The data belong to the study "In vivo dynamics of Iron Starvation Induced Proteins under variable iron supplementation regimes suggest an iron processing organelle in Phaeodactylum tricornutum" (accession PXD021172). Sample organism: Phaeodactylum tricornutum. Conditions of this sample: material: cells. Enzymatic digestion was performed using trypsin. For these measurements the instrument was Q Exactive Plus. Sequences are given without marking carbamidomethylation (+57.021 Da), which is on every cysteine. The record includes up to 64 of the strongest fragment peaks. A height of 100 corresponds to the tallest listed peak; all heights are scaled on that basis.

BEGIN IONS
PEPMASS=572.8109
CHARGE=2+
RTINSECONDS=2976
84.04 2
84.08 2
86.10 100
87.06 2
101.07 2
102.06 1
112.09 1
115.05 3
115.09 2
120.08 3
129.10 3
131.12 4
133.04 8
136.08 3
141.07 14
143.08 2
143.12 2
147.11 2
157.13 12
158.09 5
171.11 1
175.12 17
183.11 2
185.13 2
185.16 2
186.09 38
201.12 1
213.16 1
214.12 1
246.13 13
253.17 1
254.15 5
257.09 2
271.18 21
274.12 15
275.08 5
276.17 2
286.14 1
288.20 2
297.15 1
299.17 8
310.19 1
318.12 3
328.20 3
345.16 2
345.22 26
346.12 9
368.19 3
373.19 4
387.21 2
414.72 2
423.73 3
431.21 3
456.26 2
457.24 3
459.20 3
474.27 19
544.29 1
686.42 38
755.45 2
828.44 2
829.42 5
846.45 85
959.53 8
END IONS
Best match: GGAICLVEGLR
Reliability: 99%
Modified residues: only the fixed ones
Calculated monoisotopic mass: 1143.6070 Da
Bonds covered: 8 of 10
Species: Phaeodactylum tricornutum
Observed mass: 1143.607 Da
Residues whose order the peaks leave open: L6-V7
Peak annotations:
175.12	y1
288.20	y2
345.22	y3
474.27	y4
686.42	y6
846.45	y7
423.73	y7++
959.53	y8
115.05	b2
186.09	b3
299.17	b4
459.20	b5
271.18	y2-NH3
328.20	y3-NH3
456.26	y4-H2O
457.24	y4-NH3
828.44	y7-H2O
829.42	y7-NH3
414.72	y7-H2O++
87.06	a2
158.09	a3
431.21	a5
143.12	internal GL-CO
157.13	internal AI-CO
171.11	internal GL
185.13	internal AI
185.16	internal LV-CO
213.16	internal LV
246.13	internal IC-CO
274.12	internal IC
286.14	internal VEG
373.19	internal CLV
387.21	internal ICL
84.04	imm E-H2O
86.10	imm L/I
102.06	imm E
112.09	imm R-NH3
133.04	imm C(cam)